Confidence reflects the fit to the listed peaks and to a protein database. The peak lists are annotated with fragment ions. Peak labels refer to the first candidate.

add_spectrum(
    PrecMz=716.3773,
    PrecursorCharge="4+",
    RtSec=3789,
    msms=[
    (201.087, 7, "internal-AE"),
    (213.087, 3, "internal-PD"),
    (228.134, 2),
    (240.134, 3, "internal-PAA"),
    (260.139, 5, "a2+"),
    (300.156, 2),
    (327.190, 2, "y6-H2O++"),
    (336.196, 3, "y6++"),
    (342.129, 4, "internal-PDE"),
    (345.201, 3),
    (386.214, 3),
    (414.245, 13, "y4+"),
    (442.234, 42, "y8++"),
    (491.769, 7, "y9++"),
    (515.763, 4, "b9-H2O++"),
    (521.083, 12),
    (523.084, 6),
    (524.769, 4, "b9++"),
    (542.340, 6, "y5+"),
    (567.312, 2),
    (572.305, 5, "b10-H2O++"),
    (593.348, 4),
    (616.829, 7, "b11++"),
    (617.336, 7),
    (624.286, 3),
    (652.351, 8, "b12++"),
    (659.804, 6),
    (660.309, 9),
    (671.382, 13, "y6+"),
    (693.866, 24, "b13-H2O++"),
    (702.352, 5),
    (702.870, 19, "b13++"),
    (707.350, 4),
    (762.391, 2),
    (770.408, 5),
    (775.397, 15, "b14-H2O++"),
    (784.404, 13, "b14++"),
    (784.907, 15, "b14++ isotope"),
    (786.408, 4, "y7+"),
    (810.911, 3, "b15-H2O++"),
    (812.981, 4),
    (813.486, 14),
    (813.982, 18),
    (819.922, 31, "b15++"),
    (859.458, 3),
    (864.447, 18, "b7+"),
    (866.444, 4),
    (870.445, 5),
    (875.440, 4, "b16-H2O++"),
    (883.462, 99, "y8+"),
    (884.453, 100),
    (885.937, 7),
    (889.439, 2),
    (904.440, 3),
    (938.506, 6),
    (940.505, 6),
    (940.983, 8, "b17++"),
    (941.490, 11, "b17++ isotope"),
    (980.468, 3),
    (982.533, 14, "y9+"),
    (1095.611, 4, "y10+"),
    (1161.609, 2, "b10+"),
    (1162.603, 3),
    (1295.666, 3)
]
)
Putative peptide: TWSVRPHPSIAATYAEIVPDEKPAAR
How sure: 99%
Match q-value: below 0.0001; Source protein: HemY domain protein (Pden_1995, A1B3J3); Protein positions: 315-340; Species: Paracoccus denitrificans; Measured neutral mass: 2861.480 Da

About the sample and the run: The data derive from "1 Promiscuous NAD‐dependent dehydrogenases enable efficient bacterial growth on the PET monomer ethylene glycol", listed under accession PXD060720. The sample was sourced from Paracoccus denitrificans SD1. The digestion used trypsin. For these measurements the instrument was Orbitrap Exploris 480 and fragmentation was done by HCD.